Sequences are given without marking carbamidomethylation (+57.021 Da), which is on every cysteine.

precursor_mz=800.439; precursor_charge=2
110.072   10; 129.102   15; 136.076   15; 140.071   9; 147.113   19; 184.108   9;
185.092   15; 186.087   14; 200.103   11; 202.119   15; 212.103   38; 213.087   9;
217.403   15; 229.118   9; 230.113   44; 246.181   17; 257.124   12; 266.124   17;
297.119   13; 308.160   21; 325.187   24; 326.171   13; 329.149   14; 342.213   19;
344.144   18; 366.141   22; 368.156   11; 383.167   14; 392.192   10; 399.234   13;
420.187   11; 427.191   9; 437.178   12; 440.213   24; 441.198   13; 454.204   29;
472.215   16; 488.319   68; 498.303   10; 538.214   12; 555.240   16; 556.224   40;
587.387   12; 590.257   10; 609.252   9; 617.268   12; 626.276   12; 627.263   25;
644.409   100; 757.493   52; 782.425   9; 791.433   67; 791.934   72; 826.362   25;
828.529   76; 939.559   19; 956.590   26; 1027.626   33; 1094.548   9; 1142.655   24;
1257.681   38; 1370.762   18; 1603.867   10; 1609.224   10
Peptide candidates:
- QTIDDAQALGVK[GG]VK [0.99]
Calculated monoisotopic mass: 1598.8628 Da
Share of listed intensity explained: 74%
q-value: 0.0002
Stretches of unproven order: Q1-T2
Peaks accounted for:
y1-18	129.102
y1	147.113
int(AQ)	200.103
a2	202.119
b2-18	212.103
b2-17	213.087
int(ID)	229.118
b2	230.113
y2	246.181
b3-18	325.187
b3-17	326.171
int(VK[GG])	342.213
int(IDD)	344.144
int(GVK[GG])	399.234
b4-18	440.213
b4-17	441.198
y3	488.319
int(GVK[GG]V)	498.303
b5-18	555.240
b5-17	556.224
y4	587.387
b6-18	626.276
b6-17	627.263
y5	644.409
y6	757.493
parent-18^2	791.433
parent-18^2 iso1	791.934
b8-17	826.362
y7	828.529
y8-17	939.559
y8	956.590
y9	1027.626
b11-18	1094.548
y10	1142.655
y11	1257.681
y12	1370.762

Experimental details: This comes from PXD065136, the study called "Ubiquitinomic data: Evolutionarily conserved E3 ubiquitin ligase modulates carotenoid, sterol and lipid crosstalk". Taxon: Phaffia rhodozyma. Recorded for this sample: strain: CBS 6938; genotype: wild type; material: cells; time: 12 h culture; extract: K-ε-GG ubiquitin remnant peptide enrichment. Proteins were cut into peptides with trypsin. The measurements used Q Exactive HF-X as the mass spectrometer and HCD for fragmentation.